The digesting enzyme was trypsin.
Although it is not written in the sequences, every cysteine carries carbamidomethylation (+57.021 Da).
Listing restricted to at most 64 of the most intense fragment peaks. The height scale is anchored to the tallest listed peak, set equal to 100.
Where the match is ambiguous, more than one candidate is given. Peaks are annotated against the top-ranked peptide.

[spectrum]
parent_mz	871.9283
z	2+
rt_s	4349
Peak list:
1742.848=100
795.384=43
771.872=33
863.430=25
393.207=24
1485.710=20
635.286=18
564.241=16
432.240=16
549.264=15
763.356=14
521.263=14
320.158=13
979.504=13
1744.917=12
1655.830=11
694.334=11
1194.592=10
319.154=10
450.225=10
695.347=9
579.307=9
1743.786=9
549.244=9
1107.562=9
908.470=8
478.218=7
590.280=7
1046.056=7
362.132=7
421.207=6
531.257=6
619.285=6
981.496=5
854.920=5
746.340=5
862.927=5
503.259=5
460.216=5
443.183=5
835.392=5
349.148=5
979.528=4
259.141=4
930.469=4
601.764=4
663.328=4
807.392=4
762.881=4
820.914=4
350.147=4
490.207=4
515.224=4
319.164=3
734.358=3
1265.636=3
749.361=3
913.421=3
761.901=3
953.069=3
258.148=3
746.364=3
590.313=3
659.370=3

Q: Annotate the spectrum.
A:
b3+	258.148
y3+	319.164
int(GYGA)	349.148
b4+	421.207
y4+	432.240
b5-H2O+	460.216
b6-H2O+	531.257
b6+	549.264
y5+	579.307
y6+	694.334
y14-H2O++	734.358
b8-H2O+	746.340
y15-NH3++	763.356
y15++	771.872
y7+	795.384
a9+	807.392
b9+	835.392
prec-H2O++	862.927
prec-NH3++	863.430
y8+	908.470
b10-H2O+	930.469
y9+	979.504
y10+	1107.562
y11+	1194.592
y12+	1265.636
y14+	1485.710
y16+	1655.830
prec+	1742.848

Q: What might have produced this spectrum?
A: SLGYGASQAITDFIDGK
Estimated confidence: 99%

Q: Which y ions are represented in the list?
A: y3, y4, y5, y6, y7, y8, y9, y10, y11, y12, y14, y15 and y16.

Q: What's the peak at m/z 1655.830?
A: m/z 1655.830 corresponds to y16+, i.e. the last 16 residues (LGYGASQAITDFIDGK), charge 1+.

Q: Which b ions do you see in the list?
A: b3, b4, b6 and b9.